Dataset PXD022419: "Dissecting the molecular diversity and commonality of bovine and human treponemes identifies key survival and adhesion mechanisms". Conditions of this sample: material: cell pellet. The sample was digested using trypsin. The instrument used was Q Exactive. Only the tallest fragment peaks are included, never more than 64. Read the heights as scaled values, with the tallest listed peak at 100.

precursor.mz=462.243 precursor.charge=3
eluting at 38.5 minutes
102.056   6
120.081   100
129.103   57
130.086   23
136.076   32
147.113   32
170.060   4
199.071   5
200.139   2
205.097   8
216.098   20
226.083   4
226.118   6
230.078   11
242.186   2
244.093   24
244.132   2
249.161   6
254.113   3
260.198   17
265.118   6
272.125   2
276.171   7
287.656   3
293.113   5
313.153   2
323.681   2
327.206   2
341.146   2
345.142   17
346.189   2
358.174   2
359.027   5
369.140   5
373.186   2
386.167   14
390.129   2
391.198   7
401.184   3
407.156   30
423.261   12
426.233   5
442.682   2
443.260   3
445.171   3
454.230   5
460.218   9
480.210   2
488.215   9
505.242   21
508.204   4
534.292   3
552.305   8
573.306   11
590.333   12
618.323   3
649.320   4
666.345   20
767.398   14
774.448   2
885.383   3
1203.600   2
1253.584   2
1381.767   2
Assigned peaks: y1+ +K (147.113) | y2+ +I (260.198) | y3+ +Y (423.261) | y4+ +E (552.305) | y5+ +N (666.345) | y6+ +T (767.398) | b2+ +FK (276.171) | b3+ +D (391.198) | b4+ +N (505.242) | b5+ +I (618.323) | y1-H2O+ (129.103) | y1-NH3+ (130.086) | y2-H2O+ (242.186) | y4-H2O+ (534.292) | y5-NH3+ (649.320) | b3-H2O+ (373.186) | b4-NH3+ (488.215) | a5+ (590.333) | int. TN (216.098) | int. NE-H2O (226.083) | int. DN (230.078) | int. NE (244.093) | int. KD (244.132) | int. EY-CO (265.118) | int. EY (293.113) | int. TNE (345.142) | int. KDN (358.174) | int. NEY (407.156) | int. TNEY (508.204) | imm E (102.056) | imm F (120.081) | imm Y (136.076)
First choice: FKDNITNEYIK
Confidence: firm, 99%
Competing matches: none close
Modifications: none
Chemical formula: C63H97N15O20
Calculated monoisotopic mass: 1383.7034 Da
Source protein: BIG2 domain-containing protein (HMPREF9195_00010, A0AA87TFW0)
Order not shown by the fragments: F1-K2